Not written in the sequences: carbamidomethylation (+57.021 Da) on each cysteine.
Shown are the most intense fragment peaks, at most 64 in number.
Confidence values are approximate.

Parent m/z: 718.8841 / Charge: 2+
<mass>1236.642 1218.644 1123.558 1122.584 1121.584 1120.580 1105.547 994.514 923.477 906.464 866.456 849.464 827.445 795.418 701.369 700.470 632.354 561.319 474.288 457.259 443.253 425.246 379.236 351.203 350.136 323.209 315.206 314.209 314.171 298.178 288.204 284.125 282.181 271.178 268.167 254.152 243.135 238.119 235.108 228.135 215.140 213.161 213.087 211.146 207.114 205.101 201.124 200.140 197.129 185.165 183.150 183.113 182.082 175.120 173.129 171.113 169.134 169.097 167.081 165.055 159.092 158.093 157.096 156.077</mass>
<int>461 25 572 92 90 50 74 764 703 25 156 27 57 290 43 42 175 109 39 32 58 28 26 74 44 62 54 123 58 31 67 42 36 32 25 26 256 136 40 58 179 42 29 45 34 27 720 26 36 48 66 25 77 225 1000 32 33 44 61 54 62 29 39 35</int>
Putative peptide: TVLEAGAYASWLR [near certain, 99%]
Formula: C66H101N17O19; Theoretical neutral mass: 1435.7460 Da; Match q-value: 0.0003; Protein: Signal recognition particle subunit SRP68 (SRP68, Q0N2R7); Location: 159-171; Organism: Bombyx mori; Measured neutral mass: 1435.754 Da; Order not fixed by the main ion series: T1-V2
Fragment ions: y1-NH3 (158.093); imm. W (159.092); a2 (173.129); y1 (175.120); b2-H2O (183.113); int. VL-CO (185.165); b2 (201.124); int. AY-CO (207.114); int. VL (213.161); int. LE-CO (215.140); int. AY (235.108); int. LE (243.135); y2-NH3 (271.178); y2 (288.204); int. LEA (314.171); b3 (314.209); b4-H2O (425.246); b4 (443.253); y3-NH3 (457.259); y3 (474.288); y4 (561.319); y5 (632.354); y6 (795.418); y7 (866.456); y8 (923.477); y9 (994.514); y10-H2O (1105.547); y10 (1123.558); y11 (1236.642)

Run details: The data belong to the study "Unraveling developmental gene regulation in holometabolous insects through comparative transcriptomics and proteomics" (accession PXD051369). Organism of origin: Bombyx mori. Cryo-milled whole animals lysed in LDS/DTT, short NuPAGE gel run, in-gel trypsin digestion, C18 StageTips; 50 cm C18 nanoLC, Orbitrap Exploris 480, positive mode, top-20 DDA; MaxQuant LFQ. Experimental condition: material: whole animal; time: pupa, day 3 post-pupation; stage: pupa. The peptides come from proteins digested with trypsin. Fragmentation was carried out by HCD, with Orbitrap Exploris 480 as the instrument.